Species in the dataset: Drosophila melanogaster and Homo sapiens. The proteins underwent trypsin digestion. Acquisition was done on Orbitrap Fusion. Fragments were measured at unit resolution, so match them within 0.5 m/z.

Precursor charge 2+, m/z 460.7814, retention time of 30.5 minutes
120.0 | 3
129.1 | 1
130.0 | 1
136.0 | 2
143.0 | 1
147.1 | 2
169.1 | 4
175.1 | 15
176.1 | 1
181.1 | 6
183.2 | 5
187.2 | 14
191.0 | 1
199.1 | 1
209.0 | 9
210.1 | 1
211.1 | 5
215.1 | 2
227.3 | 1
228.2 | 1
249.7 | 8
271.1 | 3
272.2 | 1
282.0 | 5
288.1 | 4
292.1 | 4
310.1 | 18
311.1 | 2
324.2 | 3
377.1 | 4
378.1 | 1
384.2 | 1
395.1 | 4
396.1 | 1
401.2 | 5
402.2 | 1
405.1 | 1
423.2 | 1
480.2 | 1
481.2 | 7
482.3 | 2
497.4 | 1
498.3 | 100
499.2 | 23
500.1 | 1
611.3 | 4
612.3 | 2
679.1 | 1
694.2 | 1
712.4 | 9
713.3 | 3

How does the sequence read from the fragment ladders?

Precursor m/z = 460.7814, charge = 2+, neutral mass = 919.548 Da.

Reading from the C-terminal end, the y series starts at water plus a proton (19.018):
y1 175.1: +156.1 = R
y2 288.1: +113.0 = L/I
y3 401.2: +113.1 = L/I
y4 498.3: +97.1 = P
y5 611.3: +113.0 = L/I
y6 712.4: +101.1 = T
Mass difference, last y ion to MH+: 208.2 = perhaps A + H (order unknown)

Take a proton (1.007) as the start and read the b series from the N-terminus:
b2 209.0: +208.0 = perhaps A + H (order unknown)
b3 310.1: +101.1 = T

These singly charged ions give only part of the sequence: [208.0 Da]TLPLLR. Each L may be isoleucine.

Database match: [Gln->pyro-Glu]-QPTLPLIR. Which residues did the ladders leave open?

208.0 = [Gln->pyro-Glu]-QP (calculated 208.085)
Total: 919.549 Da calculated, 919.548 Da from the precursor.

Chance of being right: 99%
Explained peaks:
y1 175.1
a2 181.1
b2 209.0
y4²⁺ 249.7
y2-NH3 271.1
a3 282.0
y2 288.1
b3-H2O 292.1
b3 310.1
a4 395.1
y3 401.2
y3 iso1 402.2
y4-NH3 481.2
y4-NH3 iso1 482.3
y4 498.3
y4 iso1 499.2
y5 611.3
y5 iso1 612.3
y6 712.4
y6 iso1 713.3